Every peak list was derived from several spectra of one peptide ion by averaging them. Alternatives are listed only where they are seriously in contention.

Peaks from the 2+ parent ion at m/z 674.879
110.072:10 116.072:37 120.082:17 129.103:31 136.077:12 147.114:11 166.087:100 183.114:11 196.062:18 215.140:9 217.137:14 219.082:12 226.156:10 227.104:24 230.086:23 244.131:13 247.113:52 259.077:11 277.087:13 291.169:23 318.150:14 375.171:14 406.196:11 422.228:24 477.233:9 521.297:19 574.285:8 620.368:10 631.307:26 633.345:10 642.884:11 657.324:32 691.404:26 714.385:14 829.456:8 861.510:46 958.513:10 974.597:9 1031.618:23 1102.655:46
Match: V[+15.9949]MAGLGIAVVSTSK (confident)
Molecular formula: C58H105N15O19S
Calculated monoisotopic mass: 1347.7432 Da
Intensity explained: 40%
Backbone bonds with an ion: 9 of 13
From protein: Small ribosomal subunit protein uS8 (rpsH, P0A7W7)
Position in protein: 95-108
Stretches of unproven order: V1-M2, G6-I7, S11-S13
Ion assignments:
y1-H2O: 129.103
y1: 147.114
b2: 247.113
b3: 318.150
b4: 375.171
y4: 422.228
y5: 521.297
y6: 620.368
y7: 691.404
y9: 861.510
y10: 974.597
y11: 1031.618
y12: 1102.655

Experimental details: Sample source (organism): Escherichia coli. Fragmentation = HCD.